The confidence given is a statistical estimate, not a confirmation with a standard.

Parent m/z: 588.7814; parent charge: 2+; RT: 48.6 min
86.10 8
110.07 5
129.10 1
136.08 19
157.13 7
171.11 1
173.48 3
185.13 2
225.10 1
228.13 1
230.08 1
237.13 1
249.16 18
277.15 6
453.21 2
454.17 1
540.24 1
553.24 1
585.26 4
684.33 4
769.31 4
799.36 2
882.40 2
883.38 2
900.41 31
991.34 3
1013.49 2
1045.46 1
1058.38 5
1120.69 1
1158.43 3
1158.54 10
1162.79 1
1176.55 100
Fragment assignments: 585.26 is y5; 684.33 is y6; 799.36 is y7; 900.41 is y8; 1013.49 is y9; 277.15 is b2; 1045.46 is b9; 882.40 is y8-18; 883.38 is y8-17; 249.16 is a2; 1176.55 is precursor; 225.10 is int. HS; 230.08 is int. ND; 237.13 is int. VH; 453.21 is int. TDVH; 454.17 is int. HSND; 86.10 is immonium L/I; 110.07 is immonium H; 136.08 is immonium Y
Best match: YITDVHSNDL (99%)
Formula: C51H77N13O19; Monoisotopic mass: 1175.5459 Da; Error: +2.0 ppm; Intensity explained: 83%; Cleavages seen: 6 of 9; From protein: Ubiquitin carboxyl-terminal hydrolase 33 (USP33, Q8TEY7); Organism: Homo sapiens; Residues the ladder does not order: H6-D9

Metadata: The sample was obtained from Homo sapiens. The sample: run type: fraction series; strain: SK-N-MC expressing HLA-A*02:01; material: cells; health: Ewing sarcoma; treatment: untreated; extract: HLA class I peptides (bb7.2 immunoprecipitation); fraction: 5. Digestion: none; peptides measured without protease treatment. Acquired on Orbitrap Fusion.